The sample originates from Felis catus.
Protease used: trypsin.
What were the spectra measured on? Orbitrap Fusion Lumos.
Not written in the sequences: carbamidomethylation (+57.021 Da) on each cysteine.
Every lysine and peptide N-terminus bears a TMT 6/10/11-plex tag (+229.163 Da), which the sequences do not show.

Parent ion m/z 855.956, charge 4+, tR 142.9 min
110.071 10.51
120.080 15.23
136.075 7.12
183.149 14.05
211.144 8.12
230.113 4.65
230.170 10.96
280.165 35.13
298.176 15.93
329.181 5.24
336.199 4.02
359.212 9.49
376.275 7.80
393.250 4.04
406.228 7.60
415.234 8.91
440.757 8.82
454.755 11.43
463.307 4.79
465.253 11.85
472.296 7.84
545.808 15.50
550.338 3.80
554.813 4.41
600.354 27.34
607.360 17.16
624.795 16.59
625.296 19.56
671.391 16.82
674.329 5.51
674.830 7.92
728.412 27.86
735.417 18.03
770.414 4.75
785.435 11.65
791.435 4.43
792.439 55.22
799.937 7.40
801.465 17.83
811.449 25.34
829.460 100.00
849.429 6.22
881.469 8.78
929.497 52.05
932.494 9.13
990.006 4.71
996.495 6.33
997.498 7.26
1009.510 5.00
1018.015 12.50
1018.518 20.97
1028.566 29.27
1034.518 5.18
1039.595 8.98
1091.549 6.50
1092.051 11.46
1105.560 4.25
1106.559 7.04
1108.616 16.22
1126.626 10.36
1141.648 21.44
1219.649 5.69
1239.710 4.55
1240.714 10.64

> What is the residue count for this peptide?
The peptide is 28 residues long.

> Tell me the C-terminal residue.
Lysine, i.e. K.

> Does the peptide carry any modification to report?
No reportable modification.

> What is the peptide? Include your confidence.
ELQAGTPLSLFGDTYETQVIVHGQGSSK
Estimated probability: 0.99

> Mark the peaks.
110.071,imm H
120.080,imm F
136.075,imm Y
183.149,int. PL-CO
211.144,int. PL
230.113,int. TQ
230.170,tag ion
280.165,int. PLS-H2O
298.176,int. PLS
329.181,int. TQV
359.212,b1
376.275,y1
463.307,y2
465.253,y7^2+
472.296,b2
550.338,y3
600.354,b3
607.360,y4
671.391,b4
728.412,b5
735.417,y5
792.439,y6
799.937,y13^2+
801.465,a6
811.449,b6-H2O
829.460,b6
881.469,y14^2+
929.497,y7
1009.510,y17-NH3^2+
1018.015,y17^2+
1018.518,y17^2+ isotope
1028.566,y8
1039.595,b8
1091.549,y18^2+
1092.051,y18^2+ isotope
1108.616,b9-H2O
1126.626,b9
1141.648,y9
1239.710,b10
1240.714,y10

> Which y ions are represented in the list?
y1, y2, y3, y4, y5, y6, y7, y8, y9, y10, y13, y14, y17 and y18.